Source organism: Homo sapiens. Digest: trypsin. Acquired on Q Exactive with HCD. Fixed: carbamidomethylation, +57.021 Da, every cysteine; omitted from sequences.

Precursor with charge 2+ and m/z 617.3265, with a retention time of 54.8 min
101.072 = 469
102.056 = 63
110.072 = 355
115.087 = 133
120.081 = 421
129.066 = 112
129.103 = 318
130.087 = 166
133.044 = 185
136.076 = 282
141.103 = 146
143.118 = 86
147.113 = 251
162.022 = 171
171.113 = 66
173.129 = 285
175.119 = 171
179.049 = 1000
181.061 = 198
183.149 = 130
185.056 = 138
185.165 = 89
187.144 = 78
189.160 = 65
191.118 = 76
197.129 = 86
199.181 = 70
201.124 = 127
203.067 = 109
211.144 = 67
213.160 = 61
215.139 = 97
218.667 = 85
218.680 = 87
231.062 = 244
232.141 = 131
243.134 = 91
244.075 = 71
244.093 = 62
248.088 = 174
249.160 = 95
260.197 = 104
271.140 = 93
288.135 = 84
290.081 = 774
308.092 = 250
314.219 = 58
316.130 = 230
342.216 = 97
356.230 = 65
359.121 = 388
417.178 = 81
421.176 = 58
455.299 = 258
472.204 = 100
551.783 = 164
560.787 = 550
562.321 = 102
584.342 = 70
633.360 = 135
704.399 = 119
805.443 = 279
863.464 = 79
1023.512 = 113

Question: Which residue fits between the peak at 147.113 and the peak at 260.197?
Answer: The peaks are 113.084 apart, matching leucine or isoleucine (L/I) with residue mass 113.084.

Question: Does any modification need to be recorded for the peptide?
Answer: Yes, it is modified: dioxidation on W3.

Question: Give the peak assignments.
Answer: 147.11 = y1 +K, 260.20 = y2 +L, 562.32 = y5 +SSQ, 633.36 = y6 +A, 704.40 = y7 +A, 805.44 = y8 +T, 1023.51 = y9 +W(diox), 560.79 = y10++ +P, 211.14 = b2 +IP, 129.10 = y1-H2O, 130.09 = y1-NH3, 551.78 = y10-H2O++, 183.15 = a2, 101.07 = imm Q

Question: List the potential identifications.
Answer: IPW(diox)TAASSQLK
ID confidence: fairly confident, 90%
Other candidates: none in contention

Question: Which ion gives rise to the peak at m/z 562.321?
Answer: m/z: 562.321 | Ion: y5 | Description: the last 5 residues (SSQLK), charge 1+

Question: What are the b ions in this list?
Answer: b2.